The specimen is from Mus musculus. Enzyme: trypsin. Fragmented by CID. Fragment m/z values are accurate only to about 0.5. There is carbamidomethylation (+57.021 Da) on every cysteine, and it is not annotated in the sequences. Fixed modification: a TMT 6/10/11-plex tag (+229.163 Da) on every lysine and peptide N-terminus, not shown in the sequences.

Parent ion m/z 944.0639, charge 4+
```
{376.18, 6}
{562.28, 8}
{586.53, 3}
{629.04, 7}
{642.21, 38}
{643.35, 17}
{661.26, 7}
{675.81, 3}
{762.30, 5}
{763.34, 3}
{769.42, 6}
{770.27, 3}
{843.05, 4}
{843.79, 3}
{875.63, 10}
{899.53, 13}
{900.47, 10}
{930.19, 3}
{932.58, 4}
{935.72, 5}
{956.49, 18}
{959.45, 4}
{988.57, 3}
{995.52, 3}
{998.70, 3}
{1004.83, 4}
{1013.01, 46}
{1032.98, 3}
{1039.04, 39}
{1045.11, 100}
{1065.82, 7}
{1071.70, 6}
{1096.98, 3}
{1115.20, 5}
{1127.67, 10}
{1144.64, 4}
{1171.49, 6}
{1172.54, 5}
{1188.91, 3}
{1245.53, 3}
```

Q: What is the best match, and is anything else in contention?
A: LSPDPCKPLAFLLIPAIAILGNTHTVSVK
Conf.: confident, 99%
Could also be: none found

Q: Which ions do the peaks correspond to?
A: 376.18 [y1]; 562.28 [y3]; 642.21 [b4]; 643.35 [b4 13C]; 661.26 [y4]; 762.30 [y5]; 763.34 [y5 13C]; 769.42 [b10^2]; 843.05 [b11^2]; 875.63 [y15^2]; 899.53 [y6 or b12^2]; 956.49 [b13^2]; 988.57 [y17^2]; 1013.01 [b14^2]; 1045.11 [y18^2]; 1127.67 [b28-17^3 or b28-18^3]; 1171.49 [y9]; 1172.54 [y9 13C]

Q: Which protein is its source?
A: GPI inositol-deacylase (Pgap1, Q3UUQ7), residues 847 to 875.